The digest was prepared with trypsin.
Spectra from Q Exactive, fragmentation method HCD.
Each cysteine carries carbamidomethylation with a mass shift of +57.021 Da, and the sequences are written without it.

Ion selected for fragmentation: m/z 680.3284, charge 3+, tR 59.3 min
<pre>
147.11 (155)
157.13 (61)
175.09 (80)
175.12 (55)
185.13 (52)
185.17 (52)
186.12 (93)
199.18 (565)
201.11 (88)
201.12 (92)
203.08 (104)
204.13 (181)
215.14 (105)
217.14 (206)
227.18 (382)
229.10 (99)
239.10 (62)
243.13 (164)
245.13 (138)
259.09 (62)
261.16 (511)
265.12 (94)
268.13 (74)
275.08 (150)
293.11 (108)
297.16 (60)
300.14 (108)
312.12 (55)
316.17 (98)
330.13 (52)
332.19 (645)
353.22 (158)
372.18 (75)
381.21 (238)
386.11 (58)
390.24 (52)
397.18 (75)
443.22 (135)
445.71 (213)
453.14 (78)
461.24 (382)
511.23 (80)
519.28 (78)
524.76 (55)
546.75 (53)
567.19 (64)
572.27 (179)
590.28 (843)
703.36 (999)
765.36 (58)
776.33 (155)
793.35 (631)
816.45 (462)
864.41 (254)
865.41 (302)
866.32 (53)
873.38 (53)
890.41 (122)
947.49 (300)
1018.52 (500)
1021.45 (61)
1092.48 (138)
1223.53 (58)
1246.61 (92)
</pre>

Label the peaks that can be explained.
703.36 y(7), 590.28 y(6), 332.19 y(4), 793.35 b(6), 199.18 a(2), 261.16 y(3), 1018.52 y(10), 816.45 y(8), 227.18 b(2), 461.24 y(5), 947.49 y(9), 217.14 int(ML-CO), 204.13 y(2), 572.27 y(6)-H2O, 243.13 int(IE), 776.33 b(6)-NH3, 147.11 y(1), 275.08 int(CN), 245.13 int(ML), 1092.48 b(9), 443.22 y(5)-H2O, 890.41 b(7), 300.14 int(PMA), 293.11 int(YE), 215.14 int(IE-CO), 203.08 int(MA), 229.10 int(PM), 316.17 int(AML), 265.12 int(YE-CO), 186.12 y(2)-H2O, 1246.61 y(12), 201.11 int(PM-CO), 175.09 int(MA-CO), 519.28 b(4), 453.14 int(YEC), 372.18 int(IEE), 567.19 int(YECN), 259.09 int(EE), 1021.45 b(8), 1223.53 b(10), 765.36 a(6), 312.12 int(EEA-H2O), 873.38 b(7)-NH3, 330.13 int(EEA), 390.24 b(3)

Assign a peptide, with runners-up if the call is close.
LLYECNPMAMLIEEAGGK (0.99)

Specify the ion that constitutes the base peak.
The signal at m/z 703.36 corresponds to y(7), namely the last 7 residues (IEEAGGK), charge 1+.